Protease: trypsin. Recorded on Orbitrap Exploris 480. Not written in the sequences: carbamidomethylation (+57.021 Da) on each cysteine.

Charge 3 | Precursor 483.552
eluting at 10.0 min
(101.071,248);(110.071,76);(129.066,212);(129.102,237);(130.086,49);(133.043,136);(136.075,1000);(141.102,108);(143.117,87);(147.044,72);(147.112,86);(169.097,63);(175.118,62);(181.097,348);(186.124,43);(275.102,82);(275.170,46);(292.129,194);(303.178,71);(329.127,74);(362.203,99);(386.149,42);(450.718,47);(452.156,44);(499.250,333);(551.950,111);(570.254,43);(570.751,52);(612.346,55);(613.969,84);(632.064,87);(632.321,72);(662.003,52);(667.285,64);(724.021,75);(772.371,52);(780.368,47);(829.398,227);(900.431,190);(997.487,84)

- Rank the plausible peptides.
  {"YQCPAGCLHSGAK": "99%"}

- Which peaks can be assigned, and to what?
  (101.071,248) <Imm-Q>;(110.071,76) <Imm-H>;(129.066,212) <internal AG>;(129.102,237) <y1-H2O+>;(130.086,49) <y1-NH3+>;(133.043,136) <Imm-C(cam)>;(136.075,1000) <Imm-Y>;(141.102,108) <internal PA-CO>;(143.117,87) <unassigned>;(147.044,72) <unassigned>;(147.112,86) <y1+>;(169.097,63) <internal PA>;(175.118,62) <unassigned>;(181.097,348) <unassigned>;(186.124,43) <unassigned>;(275.102,82) <b2-NH3+>;(275.170,46) <y3+>;(292.129,194) <b2+>;(303.178,71) <unassigned>;(329.127,74) <internal CPA>;(362.203,99) <y4+>;(386.149,42) <internal QCP>;(450.718,47) <y9++>;(452.156,44) <b3+>;(499.250,333) <y10++>;(551.950,111) <unassigned>;(570.254,43) <y11-H2O++>;(570.751,52) <y11-NH3++>;(612.346,55) <y6+>;(613.969,84) <unassigned>;(632.064,87) <unassigned>;(632.321,72) <unassigned>;(662.003,52) <unassigned>;(667.285,64) <unassigned>;(724.021,75) <unassigned>;(772.371,52) <y7+>;(780.368,47) <unassigned>;(829.398,227) <y8+>;(900.431,190) <y9+>;(997.487,84) <y10+>

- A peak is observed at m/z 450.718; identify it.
  m/z 450.718 = y9++; the last 9 residues (AGCLHSGAK), charge 2+.

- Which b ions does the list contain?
  b2 and b3.

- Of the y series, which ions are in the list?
  y1, y3, y4, y6, y7, y8, y9 and y10.